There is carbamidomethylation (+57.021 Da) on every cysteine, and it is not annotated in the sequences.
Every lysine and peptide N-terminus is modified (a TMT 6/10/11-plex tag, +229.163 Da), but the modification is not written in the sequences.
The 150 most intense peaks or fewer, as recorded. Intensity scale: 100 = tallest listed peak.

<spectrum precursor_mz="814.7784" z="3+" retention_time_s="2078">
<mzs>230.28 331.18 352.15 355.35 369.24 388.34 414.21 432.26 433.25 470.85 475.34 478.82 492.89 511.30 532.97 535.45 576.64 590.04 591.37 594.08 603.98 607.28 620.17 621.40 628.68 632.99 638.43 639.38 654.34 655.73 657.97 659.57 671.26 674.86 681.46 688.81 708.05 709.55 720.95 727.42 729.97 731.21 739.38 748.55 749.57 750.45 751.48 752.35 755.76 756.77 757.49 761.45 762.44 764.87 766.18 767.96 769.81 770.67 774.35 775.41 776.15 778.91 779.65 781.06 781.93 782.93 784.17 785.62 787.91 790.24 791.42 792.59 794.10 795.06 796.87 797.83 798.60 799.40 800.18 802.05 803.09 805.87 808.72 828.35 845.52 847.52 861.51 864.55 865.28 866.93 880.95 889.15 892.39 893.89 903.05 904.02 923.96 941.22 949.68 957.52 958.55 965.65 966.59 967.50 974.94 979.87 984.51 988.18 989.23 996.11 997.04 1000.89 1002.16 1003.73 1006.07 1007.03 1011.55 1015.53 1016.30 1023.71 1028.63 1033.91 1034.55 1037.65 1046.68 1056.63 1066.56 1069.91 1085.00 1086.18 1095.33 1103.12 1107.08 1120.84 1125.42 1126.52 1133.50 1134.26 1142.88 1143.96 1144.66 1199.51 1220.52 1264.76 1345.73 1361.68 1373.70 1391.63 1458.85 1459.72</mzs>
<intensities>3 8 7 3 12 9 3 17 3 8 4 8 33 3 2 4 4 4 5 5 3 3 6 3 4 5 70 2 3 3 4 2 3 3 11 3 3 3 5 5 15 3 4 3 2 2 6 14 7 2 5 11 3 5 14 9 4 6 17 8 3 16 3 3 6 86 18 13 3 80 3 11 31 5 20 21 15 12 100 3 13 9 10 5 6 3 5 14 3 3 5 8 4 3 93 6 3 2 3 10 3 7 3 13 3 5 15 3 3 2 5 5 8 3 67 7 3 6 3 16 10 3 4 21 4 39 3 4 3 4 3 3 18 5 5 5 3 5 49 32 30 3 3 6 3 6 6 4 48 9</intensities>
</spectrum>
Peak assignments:
mz,ion
369.24,y3 +PPR
638.43,y6 +PTA
864.55,y8 +PE
965.65,y9 +T
1066.56,y10 +T
1264.76,y12 +PT
1361.68,y13 +P
681.46,y13++
1458.85,y14 +P
729.97,y14++
957.52,y18++
1006.07,y19++ +P
1056.63,y20++ +T
331.18,b1 +T
432.26,b2 +T
727.42,b5 +PPT
984.51,b7 +TR
492.89,b7++
790.24,b13++
903.05,b15++ +PE
1002.16,b17++ +PT
1037.65,b18++ +A
967.50,b7-NH3
1028.63,b18-H2O++
433.25,b2 iso1
639.38,y6 iso1
1459.72,y14 iso1
Rank 1: TTPPTTRPPPTTTPEPTAPPR, probability 99%
Molecular formula: C105[13C]4H177N28[15N]O34 | Matched intensity: 39% | Backbone bonds with an ion: 13 of 20 | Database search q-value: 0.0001 | Observed mass: 2441.313 Da

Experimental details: Derived from Homo sapiens. The sample: run type: fraction series; strain: Jurkat; material: cells; health: T-cell acute lymphoblastic leukemia cell line; time: 4 hours; tmt channels: vehicle (DMSO) x3, ALV1 1 µM, ALV2 1 µM; fraction: 8. Digestion of the proteins employed trypsin. Acquisition details: instrument Orbitrap Fusion Lumos, fragmentation CID. Fragment m/z values are accurate only to about 0.5.